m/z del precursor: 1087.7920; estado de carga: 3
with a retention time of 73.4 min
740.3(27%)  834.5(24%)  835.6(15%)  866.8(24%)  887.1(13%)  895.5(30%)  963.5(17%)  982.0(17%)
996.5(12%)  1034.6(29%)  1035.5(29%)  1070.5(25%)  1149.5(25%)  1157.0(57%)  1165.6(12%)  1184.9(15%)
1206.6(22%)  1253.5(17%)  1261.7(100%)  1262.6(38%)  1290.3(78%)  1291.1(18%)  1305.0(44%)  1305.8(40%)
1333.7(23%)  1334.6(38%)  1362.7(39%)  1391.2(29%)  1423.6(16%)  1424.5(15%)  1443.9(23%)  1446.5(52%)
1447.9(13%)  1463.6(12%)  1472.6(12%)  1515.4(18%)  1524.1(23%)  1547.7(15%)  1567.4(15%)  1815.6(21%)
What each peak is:
  834.5 y8
  835.6 y8 13C
  866.8 y16++
  895.5 y17++
  963.5 y9
  982.0 y27+++
  996.5 y19++
  1034.6 y10
  1149.5 y11
  1157.0 y21++
  1184.9 y22++
  1253.5 b11-NH3
  1290.3 y24++
  1333.7 y25++
  1334.6 b25-H2O++
  1423.6 b26++
  1446.5 y14
  1547.7 y15
  1815.6 b16
Likeliest peptide: ASC[Carbamidomethyl]YNSPLGC[Carbamidomethyl]C[Carbamidomethyl]SDGK[Carbamidomethyl]TPSLDAEGSNC[Carbamidomethyl]PATK (40%) / [Carbamidomethyl]-ASC[Carbamidomethyl]YNSPLGC[Carbamidomethyl]C[Carbamidomethyl]SDGKTPSLDAEGSNC[Carbamidomethyl]PATK (25%) / ASC[Carbamidomethyl]YNSPLGC[Carbamidomethyl]C[Carbamidomethyl]SD[Carbamidomethyl]GKTPSLDAEGSNC[Carbamidomethyl]PATK (10%)
Positional isomers that this scan does not fully resolve.

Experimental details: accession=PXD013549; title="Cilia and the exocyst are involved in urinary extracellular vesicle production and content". The sample was prepared from Canis lupus familiaris. The protease used was trypsin. Spectra from LTQ Orbitrap Elite. Fragment masses are of low resolution, good to about 0.5 m/z.